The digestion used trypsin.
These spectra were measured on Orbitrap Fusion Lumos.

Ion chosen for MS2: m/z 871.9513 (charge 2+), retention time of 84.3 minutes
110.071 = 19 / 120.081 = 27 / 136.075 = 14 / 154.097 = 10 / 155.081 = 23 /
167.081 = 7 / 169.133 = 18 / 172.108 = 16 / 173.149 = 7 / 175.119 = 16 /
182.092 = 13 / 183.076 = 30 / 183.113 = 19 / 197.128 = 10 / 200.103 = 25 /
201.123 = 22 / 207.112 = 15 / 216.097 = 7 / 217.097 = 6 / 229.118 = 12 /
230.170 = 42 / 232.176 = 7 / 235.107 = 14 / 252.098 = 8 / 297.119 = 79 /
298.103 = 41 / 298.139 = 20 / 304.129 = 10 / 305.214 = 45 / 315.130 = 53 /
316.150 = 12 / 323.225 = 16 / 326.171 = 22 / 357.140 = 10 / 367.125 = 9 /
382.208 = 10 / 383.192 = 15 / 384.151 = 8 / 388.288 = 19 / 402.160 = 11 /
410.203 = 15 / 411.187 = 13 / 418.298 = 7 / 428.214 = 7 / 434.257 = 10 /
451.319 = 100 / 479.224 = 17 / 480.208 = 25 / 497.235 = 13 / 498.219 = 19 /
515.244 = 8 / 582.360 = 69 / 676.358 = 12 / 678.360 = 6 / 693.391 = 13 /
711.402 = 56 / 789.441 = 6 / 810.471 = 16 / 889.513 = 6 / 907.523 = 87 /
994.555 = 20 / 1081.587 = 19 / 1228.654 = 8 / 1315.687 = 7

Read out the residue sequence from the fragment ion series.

The precursor has m/z 871.9513 and charge 2+, which gives a neutral mass of 1741.888 Da.

y series, C-terminal end first, starting from the mass of water plus a proton (19.018):
y1 451.319: +432.301 = K(+304.21)
y2 582.360: +131.041 = M
y3 711.402: +129.042 = E
y4 810.471: +99.069 = V
y5 907.523: +97.052 = P
y6 994.555: +87.032 = S
y7 1081.587: +87.032 = S
y8 1228.654: +147.067 = F
y9 1315.687: +87.033 = S
Intact peptide (MH+) less the final y ion: 427.21 = a stretch that the mass alone does not identify

b series, reading in from the N-terminus, initial value a proton (1.007):
b2 200.103: +199.096 = a gap (could be A + Q, in either order)
b3 315.130: +115.027 = D
b4 428.214: +113.084 = L/I
b5 515.244: +87.030 = S

That gives <gap 199.096>DLSFSSPVEMK[+304.2071]; these steps do not settle the rest. L is written for L/I.

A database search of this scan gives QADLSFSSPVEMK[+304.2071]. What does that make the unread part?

199.096 = QA (calculated 199.096)
Total: 1741.888 Da calculated, 1741.888 Da from the precursor.

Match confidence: 99%
Annotation: 120.081 -> imm(F), 169.133 -> internal PV-CO, 172.108 -> a2, 182.092 -> b2-H2O, 183.076 -> b2-NH3, 183.113 -> internal LS-H2O, 197.128 -> internal PV, 200.103 -> b2, 201.123 -> internal LS, 207.112 -> internal SF-CO, 217.097 -> internal SF-H2O, 229.118 -> internal DL, 235.107 -> internal SF, 297.119 -> b3-H2O, 298.103 -> b3-NH3, 298.139 -> internal DLS-H2O, 305.214 -> tag ion, 315.130 -> b3, 316.150 -> internal DLS, 326.171 -> internal PVE, 410.203 -> b4-H2O, 411.187 -> b4-NH3, 428.214 -> b4, 451.319 -> y1, 497.235 -> b5-H2O, 498.219 -> b5-NH3, 515.244 -> b5, 582.360 -> y2, 693.391 -> y3-H2O, 711.402 -> y3, 810.471 -> y4, 889.513 -> y5-H2O, 907.523 -> y5, 994.555 -> y6, 1081.587 -> y7, 1228.654 -> y8, 1315.687 -> y9